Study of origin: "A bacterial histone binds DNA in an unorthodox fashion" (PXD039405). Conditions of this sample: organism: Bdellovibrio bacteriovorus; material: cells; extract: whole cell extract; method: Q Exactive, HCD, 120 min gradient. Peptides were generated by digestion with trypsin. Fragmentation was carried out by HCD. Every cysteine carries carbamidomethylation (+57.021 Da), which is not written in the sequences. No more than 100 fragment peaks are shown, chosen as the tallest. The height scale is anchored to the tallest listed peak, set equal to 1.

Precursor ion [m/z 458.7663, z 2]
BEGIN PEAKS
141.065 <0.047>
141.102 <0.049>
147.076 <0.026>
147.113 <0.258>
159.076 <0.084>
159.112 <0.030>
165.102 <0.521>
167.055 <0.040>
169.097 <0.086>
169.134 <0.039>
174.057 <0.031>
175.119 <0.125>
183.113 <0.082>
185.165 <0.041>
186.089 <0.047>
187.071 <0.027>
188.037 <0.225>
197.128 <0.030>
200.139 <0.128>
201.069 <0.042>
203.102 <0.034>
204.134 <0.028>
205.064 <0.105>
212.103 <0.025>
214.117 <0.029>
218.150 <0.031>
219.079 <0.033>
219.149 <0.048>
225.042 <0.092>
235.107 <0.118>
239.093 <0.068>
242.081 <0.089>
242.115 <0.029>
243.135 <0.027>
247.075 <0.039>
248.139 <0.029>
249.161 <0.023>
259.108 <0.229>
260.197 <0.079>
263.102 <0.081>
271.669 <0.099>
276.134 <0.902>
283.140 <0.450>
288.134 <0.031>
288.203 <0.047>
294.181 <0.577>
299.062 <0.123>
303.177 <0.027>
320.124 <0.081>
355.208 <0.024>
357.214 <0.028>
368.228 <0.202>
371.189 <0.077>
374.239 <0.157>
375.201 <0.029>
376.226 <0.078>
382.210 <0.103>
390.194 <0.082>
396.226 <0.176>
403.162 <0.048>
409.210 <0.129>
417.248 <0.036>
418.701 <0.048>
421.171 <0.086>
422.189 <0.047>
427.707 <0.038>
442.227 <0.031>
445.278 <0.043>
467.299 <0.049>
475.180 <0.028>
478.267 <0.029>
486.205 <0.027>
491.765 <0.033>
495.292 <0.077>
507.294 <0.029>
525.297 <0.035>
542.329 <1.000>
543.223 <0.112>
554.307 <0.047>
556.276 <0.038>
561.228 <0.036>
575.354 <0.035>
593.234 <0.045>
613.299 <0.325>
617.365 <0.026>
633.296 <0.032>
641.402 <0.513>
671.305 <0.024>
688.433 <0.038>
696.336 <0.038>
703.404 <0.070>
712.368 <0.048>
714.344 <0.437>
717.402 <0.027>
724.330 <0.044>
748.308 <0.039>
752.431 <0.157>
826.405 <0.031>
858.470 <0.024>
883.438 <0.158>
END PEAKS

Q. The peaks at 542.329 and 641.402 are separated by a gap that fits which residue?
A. Measured gap 99.073 versus residue mass 99.068: a match to valine (V).

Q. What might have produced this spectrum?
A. FQVPANIK
Estimated confidence: 99%
Close rivals: nothing close

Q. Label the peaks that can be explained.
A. y1 = 147.113, y2 = 260.197, y3 = 374.239, y4 = 445.278, y5 = 542.329, y5++ = 271.669, y6 = 641.402, b2 = 276.134, b3 = 375.201, y3-NH3 = 357.214, y7-NH3 = 752.431, b2-NH3 = 259.108, a2 = 248.139, int. PAN = 283.140, int. VPAN = 382.210, int. QVPA = 396.226
Probable co-eluting peptide: MDFVGNASHELR [z=3] - y1 = 175.119, b2 = 247.075, y2 = 288.203, y3 = 417.248, y4 = 554.307, y6 = 712.368, y8 = 883.438